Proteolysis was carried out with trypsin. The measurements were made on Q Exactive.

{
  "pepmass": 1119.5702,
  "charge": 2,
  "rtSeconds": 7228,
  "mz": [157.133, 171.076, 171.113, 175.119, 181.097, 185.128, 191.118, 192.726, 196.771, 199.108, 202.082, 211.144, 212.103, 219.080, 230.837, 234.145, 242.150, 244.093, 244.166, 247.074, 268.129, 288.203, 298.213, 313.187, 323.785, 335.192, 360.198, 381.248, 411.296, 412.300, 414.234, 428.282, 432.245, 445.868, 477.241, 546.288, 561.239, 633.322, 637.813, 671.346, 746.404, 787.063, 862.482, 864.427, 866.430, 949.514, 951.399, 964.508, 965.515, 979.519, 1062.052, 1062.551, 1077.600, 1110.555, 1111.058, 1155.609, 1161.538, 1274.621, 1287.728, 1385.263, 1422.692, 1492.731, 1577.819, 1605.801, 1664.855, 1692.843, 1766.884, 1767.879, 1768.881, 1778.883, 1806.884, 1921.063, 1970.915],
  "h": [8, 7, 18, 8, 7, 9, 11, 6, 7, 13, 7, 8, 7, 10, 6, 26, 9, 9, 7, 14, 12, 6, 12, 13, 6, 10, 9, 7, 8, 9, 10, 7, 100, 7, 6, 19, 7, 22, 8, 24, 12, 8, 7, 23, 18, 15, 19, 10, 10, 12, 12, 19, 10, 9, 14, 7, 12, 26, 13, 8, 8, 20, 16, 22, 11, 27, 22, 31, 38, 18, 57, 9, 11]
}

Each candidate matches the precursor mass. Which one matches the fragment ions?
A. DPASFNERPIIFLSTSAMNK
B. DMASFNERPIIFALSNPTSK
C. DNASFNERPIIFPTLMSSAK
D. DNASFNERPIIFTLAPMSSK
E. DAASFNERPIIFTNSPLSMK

B, that is, DMASFNERPIIFALSNPTSK. Looking at matched b and y ions, we get 1 for A, 19 for B, 1 for C, 2 for D and 1 for E.

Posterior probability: 0.99
Fragment annotation: 432.245 [y4], 1806.884 [b16], 1692.843 [b15], 1274.621 [b11], 234.145 [y2], 633.322 [y6], 1605.801 [b14], 1492.731 [b13], 951.399 [b8], 546.288 [y5], 1062.551 [y19²⁺+i], 1778.883 [a16], 171.113 [PT-CO internal], 1577.819 [a14], 1111.058 [p-NH3²⁺], 247.074 [b2], 1287.728 [y12], 199.108 [PT internal], 746.404 [y7], 1062.052 [y19²⁺], 1161.538 [b10], 1664.855 [a15], 965.515 [y9+i], 335.192 [y3], 414.234 [y4-H2O], 1077.600 [y10], 219.080 [a2], 964.508 [y9], 244.093 [NE internal], 1110.555 [p-H2O²⁺], 637.813 [b11²⁺], 211.144 [PI internal], 181.097 [PT-H2O internal], 202.082 [SN internal], 212.103 [NP internal]
Likely also present: ALGALVDSC[Carbamidomethyl]APGLC[Carbamidomethyl]PDWDQWDQTKPVDNAR (3+), giving 175.119 [y1], 185.128 [b2], 242.150 [b3], 313.187 [b4], 360.198 [y3], 671.346 [y6]